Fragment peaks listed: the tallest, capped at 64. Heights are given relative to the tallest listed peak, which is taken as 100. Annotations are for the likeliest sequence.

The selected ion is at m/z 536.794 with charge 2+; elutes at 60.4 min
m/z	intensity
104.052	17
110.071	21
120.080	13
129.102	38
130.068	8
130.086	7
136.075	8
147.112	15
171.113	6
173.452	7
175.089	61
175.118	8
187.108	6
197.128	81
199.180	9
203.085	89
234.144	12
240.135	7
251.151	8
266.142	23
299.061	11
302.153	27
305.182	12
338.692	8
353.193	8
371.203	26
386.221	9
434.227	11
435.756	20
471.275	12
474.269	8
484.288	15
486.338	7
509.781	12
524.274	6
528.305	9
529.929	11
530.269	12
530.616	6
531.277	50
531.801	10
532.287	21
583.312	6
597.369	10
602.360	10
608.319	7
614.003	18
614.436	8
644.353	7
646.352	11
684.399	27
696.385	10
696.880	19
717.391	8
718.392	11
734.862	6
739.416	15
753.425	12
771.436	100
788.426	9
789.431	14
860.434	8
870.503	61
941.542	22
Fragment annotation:
147.112 → y1+
234.144 → y2+
371.203 → y3+
484.288 → y4+
597.369 → y5+
684.399 → y6+
771.436 → y7+
386.221 → y7++
870.503 → y8+
435.756 → y8++
941.542 → y9+
471.275 → y9++
203.085 → b2+
302.153 → b3+
129.102 → y1-H2O+
130.086 → y1-NH3+
353.193 → y3-H2O+
753.425 → y7-H2O+
175.089 → a2+
171.113 → int(AV)
187.108 → int(VS)
251.151 → int(IH)
104.052 → imm(M)
110.071 → imm(H)
Candidates, best first: {"MAVSSIIHSK": "99%"}
Mods: none | Chemical formula: C46H81N13O14S | Calculated mass: 1071.5747 Da | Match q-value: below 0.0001 | Source protein: Aldehyde-alcohol dehydrogenase (CLOSTASPAR_00305, C0CTK7) | Location: 242-251 | Species: [Clostridium] asparagiforme | Measured neutral mass: 1071.573 Da | Order not shown by the fragments: none

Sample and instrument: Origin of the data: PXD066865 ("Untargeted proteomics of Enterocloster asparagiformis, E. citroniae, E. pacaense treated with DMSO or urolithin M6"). Sample conditions: material: cell lysate; treatment: vehicle (DMSO); time: 4 h. The protein sample was treated with trypsin for digestion. Spectra were acquired on Orbitrap Fusion.